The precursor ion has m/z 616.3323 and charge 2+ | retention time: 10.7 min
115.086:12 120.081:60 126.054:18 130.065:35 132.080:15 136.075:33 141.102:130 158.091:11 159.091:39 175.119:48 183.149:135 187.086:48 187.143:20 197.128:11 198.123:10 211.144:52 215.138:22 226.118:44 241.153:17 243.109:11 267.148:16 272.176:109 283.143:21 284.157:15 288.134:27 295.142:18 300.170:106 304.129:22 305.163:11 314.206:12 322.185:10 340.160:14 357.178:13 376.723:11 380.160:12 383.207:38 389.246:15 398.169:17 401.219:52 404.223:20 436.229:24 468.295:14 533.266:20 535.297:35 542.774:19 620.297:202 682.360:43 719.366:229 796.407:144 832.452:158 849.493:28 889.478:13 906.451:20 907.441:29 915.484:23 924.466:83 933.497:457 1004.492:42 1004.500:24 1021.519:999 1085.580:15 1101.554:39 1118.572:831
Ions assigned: [(175.119, "y1"), (322.185, "y2"), (436.229, "y3"), (535.297, "y4"), (682.360, "y5"), (796.407, "y6"), (924.466, "y7"), (1021.519, "y8"), (1118.572, "y9"), (211.144, "b2"), (158.091, "y1-NH3"), (305.163, "y2-NH3"), (907.441, "y7-NH3"), (1004.492, "y8-NH3"), (1101.554, "y9-NH3"), (533.266, "b5-NH3"), (183.149, "a2"), (198.123, "internal PQ-CO"), (226.118, "internal PQ"), (243.109, "internal QN"), (340.160, "internal PQN"), (120.081, "imm. F")]
Rank 1: LPPQNFVNFR - very strong, 99%
PTMs: none
Molecular formula: C58H86N16O14
Monoisotopic mass: 1230.6509 Da
Precursor mass error: -0.7 ppm
Intensity explained: 56%
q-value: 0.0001

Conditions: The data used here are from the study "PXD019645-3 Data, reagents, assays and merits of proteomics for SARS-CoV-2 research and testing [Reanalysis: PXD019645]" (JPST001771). Sample details: material: cells. Proteins were proteolysed with trypsin. MS instrument: Orbitrap Fusion Lumos.